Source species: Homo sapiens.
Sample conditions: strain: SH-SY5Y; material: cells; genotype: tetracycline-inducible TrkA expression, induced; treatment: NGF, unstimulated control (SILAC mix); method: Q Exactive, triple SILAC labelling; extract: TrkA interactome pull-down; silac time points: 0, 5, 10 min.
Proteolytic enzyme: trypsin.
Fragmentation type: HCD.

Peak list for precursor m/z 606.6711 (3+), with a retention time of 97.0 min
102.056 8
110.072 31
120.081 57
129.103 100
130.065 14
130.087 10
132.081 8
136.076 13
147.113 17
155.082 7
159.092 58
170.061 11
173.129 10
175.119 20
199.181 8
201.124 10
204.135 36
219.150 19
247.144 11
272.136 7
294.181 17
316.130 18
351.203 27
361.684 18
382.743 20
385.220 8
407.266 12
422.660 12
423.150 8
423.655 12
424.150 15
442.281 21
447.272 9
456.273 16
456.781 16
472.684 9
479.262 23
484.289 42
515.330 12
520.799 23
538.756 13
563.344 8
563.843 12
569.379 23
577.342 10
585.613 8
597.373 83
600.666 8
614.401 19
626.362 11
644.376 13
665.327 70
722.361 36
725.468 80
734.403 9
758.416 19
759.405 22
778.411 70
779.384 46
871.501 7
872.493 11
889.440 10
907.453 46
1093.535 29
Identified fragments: immonium E 102.056, immonium F 120.081, y1-H2O+ 129.103, y1-NH3+ 130.087, y1+ 147.113, immonium W 159.092, y2+ 204.135, b2+ 272.136, internal WE 316.130, y3+ 351.203, b3+ 385.220, b7-H2O++ 447.272, b7++ 456.273, y5+ 479.262, b4+ 484.289, b8++ 520.799, y10-NH3++ 538.756, a5+ 569.379, b9++ 577.342, b5+ 597.373, p-H2O+++ 600.666, y7+ 665.327, b6+ 725.468, b13++ 734.403, y8+ 778.411, y9-H2O+ 889.440, y9+ 907.453, y10+ 1093.535
Peptide: RDIVLKWELGEGAFGK (prob. 0.99)
Molecular formula: C84H132N22O23
Theoretical neutral mass: 1816.9836 Da
Intensity explained: 63%
From protein: High affinity nerve growth factor receptor (NTRK1, P04629)
Order taken from the database: R1-D2, G10-E11, G12-A13